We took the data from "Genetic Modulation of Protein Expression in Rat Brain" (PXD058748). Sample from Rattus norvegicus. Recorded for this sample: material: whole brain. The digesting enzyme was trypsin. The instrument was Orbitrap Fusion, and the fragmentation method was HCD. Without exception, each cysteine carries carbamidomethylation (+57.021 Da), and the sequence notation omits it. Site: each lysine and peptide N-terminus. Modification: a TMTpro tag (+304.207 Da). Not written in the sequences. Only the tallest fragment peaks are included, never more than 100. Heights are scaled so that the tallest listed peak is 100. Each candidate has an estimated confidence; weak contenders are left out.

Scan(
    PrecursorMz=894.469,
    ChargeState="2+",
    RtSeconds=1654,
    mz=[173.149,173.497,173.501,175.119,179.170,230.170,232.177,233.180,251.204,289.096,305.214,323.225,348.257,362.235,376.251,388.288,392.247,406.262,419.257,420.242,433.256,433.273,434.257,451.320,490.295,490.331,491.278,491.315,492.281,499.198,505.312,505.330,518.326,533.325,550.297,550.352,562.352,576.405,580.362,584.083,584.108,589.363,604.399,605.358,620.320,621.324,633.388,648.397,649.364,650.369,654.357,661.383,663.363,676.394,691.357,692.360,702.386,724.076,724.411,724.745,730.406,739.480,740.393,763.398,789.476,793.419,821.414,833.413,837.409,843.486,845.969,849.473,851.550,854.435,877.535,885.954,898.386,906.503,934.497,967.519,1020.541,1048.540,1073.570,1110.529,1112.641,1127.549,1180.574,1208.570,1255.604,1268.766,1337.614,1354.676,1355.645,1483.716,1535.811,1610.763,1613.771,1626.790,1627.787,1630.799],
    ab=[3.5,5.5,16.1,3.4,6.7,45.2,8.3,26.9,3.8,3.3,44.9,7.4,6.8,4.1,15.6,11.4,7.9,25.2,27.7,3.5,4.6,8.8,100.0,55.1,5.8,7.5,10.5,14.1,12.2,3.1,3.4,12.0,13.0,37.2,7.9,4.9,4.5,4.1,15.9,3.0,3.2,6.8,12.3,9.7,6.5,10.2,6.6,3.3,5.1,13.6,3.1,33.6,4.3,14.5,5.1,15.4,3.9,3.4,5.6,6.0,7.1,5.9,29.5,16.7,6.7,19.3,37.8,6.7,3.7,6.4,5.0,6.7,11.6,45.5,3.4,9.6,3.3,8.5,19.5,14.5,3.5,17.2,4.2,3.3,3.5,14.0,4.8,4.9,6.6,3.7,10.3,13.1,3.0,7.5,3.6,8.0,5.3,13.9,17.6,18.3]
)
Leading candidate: EVQCINCEK
Posterior probability: 99%
PTMs: only the fixed ones; Molecular formula: C62[13C]14H128N16[15N]4O24S2; Calculated mass: 1786.9203 Da; Protein's organism: Rattus norvegicus; Neutral mass: 1786.923 Da
What each peak is: 434.257 [b1] | 451.320 [y1] | 854.435 [y4] | 305.214 [intact tag] | 821.414 [b4] | 533.325 [b2] | 661.383 [b3] | 740.393 [y3] | 406.262 [a1] | 934.497 [b5] | 793.419 [a4] | 1048.540 [b6] | 580.362 [y2] | 967.519 [y5] | 1127.549 [y6] | 1354.676 [y8] | 505.330 [a2] | 1337.614 [b8] | 885.954 [precursor-NH3^2] | 906.503 [a5] | 633.388 [a3] | 1255.604 [y7] | 1208.570 [b7] | 1180.574 [a7] | 562.352 [y2-H2O] | 837.409 [y4-NH3] | 1020.541 [a6] | 1110.529 [y6-NH3] | 289.096 [internal QC]